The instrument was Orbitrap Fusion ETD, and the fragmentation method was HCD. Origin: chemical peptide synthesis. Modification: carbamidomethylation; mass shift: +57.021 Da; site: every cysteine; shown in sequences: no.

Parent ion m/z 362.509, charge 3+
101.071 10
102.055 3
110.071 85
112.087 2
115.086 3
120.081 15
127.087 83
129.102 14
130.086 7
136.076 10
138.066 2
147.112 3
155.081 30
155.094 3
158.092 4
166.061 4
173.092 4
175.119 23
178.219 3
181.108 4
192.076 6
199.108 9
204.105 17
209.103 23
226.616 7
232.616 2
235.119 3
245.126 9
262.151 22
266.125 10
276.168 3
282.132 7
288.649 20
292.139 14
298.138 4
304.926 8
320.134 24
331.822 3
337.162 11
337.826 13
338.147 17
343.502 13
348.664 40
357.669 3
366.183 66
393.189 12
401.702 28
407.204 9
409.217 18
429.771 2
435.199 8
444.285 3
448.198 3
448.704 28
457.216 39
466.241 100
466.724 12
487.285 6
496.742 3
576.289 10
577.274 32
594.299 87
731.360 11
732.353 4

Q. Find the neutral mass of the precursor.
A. 1084.505 Da, where the mass equals 3 times (m/z − 1.00728).

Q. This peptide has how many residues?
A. Number of residues: 10.

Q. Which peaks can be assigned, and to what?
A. imm Q at 101.071, imm E at 102.055, imm H at 110.071, imm R-NH3 at 112.087, imm F at 120.081, a2 at 127.087, b2 at 155.081, y1-NH3 at 158.092, y1 at 175.119, internal-AH-CO at 181.108, internal-AH at 209.103, y2-NH3 at 245.126, y2 at 262.151, internal-HQ at 266.125, y5-H2O++ at 288.649, internal-PEA at 298.138, internal-EAH-H2O at 320.134, internal-AHQ at 337.162, internal-EAH at 338.147, y9+++ at 343.502, y6-NH3++ at 357.669, y6++ at 366.183, y7-NH3++ at 393.189, y7++ at 401.702, y3 at 409.217, internal-PEAH at 435.199, y8-H2O++ at 457.216, y4 at 466.241, y5-H2O at 576.289, y5-NH3 at 577.274, y5 at 594.299, y6 at 731.360, y6 13C at 732.353

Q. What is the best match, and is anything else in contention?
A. GPEAHQGFSR [99%]